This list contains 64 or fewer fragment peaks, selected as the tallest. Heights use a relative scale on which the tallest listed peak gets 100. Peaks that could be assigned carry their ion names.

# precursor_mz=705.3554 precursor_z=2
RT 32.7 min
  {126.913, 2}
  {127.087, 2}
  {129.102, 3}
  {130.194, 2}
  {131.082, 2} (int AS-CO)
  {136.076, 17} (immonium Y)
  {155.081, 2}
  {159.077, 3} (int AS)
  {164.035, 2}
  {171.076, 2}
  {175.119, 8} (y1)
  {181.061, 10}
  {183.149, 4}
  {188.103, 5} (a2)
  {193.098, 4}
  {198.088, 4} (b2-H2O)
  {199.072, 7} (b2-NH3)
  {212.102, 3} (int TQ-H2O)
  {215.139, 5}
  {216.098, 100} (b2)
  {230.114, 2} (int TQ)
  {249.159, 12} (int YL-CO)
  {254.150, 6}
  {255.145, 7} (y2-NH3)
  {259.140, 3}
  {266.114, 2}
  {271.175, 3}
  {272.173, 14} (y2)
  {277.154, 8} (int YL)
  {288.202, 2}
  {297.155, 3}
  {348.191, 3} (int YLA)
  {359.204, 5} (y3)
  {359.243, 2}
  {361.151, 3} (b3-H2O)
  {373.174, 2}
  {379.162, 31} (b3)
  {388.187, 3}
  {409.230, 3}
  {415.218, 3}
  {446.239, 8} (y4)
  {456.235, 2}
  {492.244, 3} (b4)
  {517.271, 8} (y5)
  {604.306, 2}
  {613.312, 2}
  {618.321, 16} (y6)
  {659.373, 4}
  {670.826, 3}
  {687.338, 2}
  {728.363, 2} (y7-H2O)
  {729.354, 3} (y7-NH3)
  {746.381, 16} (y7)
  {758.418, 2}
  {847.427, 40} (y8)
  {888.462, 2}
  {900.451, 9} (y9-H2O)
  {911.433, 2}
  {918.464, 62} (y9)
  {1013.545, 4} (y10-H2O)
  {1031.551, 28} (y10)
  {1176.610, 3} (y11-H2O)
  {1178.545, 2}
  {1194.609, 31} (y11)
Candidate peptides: {"SQYLATQTASSPR": 0.99}
Modifications: none; Chemical formula: C59H96N18O22; Mass error: +1.1 ppm; Explained intensity: 84%; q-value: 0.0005; Species: Echinicola pacifica; Measured neutral mass: 1408.696 Da; Order not shown by the fragments: S1-Q2

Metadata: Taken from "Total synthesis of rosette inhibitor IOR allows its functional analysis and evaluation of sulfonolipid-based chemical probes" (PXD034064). Protein digestion was performed with trypsin.